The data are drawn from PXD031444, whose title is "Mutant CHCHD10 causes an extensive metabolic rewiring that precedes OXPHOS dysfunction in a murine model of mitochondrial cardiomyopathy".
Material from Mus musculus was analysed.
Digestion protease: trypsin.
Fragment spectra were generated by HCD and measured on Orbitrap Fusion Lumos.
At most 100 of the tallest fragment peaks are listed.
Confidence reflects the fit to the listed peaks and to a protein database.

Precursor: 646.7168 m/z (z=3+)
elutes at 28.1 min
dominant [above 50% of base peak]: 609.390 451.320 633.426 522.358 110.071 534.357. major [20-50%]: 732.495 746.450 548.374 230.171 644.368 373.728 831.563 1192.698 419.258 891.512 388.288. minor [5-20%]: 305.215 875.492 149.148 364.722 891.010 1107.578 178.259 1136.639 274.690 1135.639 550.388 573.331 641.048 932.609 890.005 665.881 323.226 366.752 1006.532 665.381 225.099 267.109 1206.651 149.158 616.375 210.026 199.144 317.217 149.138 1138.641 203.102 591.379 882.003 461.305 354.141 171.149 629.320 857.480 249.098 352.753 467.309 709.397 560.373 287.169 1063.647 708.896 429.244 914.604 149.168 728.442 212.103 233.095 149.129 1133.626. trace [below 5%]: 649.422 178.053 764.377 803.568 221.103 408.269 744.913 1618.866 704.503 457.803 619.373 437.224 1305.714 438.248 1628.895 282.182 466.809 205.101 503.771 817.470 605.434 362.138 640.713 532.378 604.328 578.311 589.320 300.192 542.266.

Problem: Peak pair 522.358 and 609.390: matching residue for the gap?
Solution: The two peaks differ by 87.032; this matches serine (S), residue mass 87.032.

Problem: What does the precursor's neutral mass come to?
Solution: Taking the proton mass 1.00728 off the m/z and then multiplying by 3 gives 1937.129 Da.

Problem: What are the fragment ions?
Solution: 451.320 (y(1) +K[+304.2071]), 522.358 (y(2) +A), 609.390 (y(3) +S), 746.450 (y(4) +H), 373.728 (y(4)^2), 875.492 (y(5) +E), 438.248 (y(5)^2), 1006.532 (y(6) +M), 503.771 (y(6)^2), 1107.578 (y(7) +T), 1206.651 (y(8) +V), 1305.714 (y(9) +V), 534.357 (b(2) +TK[+304.2071]), 633.426 (b(3) +V), 317.217 (b(3)^2), 732.495 (b(4) +V), 366.752 (b(4)^2), 831.563 (b(5) +V), 932.609 (b(6) +T), 466.809 (b(6)^2), 1063.647 (b(7) +M), 1192.698 (b(8) +E), 665.381 (b(9)^2 +H), 708.896 (b(10)^2 +S), 591.379 (y(3)-H2O), 728.442 (y(4)-H2O), 364.722 (y(4)-H2O^2), 857.480 (y(5)-H2O), 429.244 (y(5)-H2O^2), 914.604 (b(6)-H2O), 457.803 (b(6)-H2O^2), 605.434 (a(3)), 704.503 (a(4)), 803.568 (a(5)), 640.713 (p-H2O^3), 641.048 (p-NH3^3), 171.149 (int(VV-CO)), 199.144 (int(VV)), 205.101 (int(TM-CO)), 225.099 (int(HS)), 233.095 (int(TM)), 249.098 (int(EH-H2O)), 267.109 (int(EH)), 282.182 (int(VVT-H2O)), 300.192 (int(VVT)), 354.141 (int(EHS)), 362.138 (int(TME)), 532.378 (int(K[+304.2071]V)), 110.071 (imm. H), 305.215 (intact tag), 665.881 (b(9)^2 isotope), 709.397 (b(10)^2 isotope)

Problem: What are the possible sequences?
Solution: TK[+304.2071]VVVTMEHSAK[+304.2071]
ID confidence: near certain, 99%
Next best: n/a

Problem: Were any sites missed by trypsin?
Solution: 1 found, after K2.

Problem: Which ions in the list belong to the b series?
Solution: b2, b3, b4, b5, b6, b7, b8, b9 and b10.

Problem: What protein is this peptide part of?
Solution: Succinyl-CoA:3-ketoacid coenzyme A transferase 1, mitochondrial (Oxct1, Q9D0K2), residues 435 to 446.

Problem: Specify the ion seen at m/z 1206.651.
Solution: The signal at m/z 1206.651 corresponds to y(8), namely the last 8 residues (VTMEHSAK), charge 1+.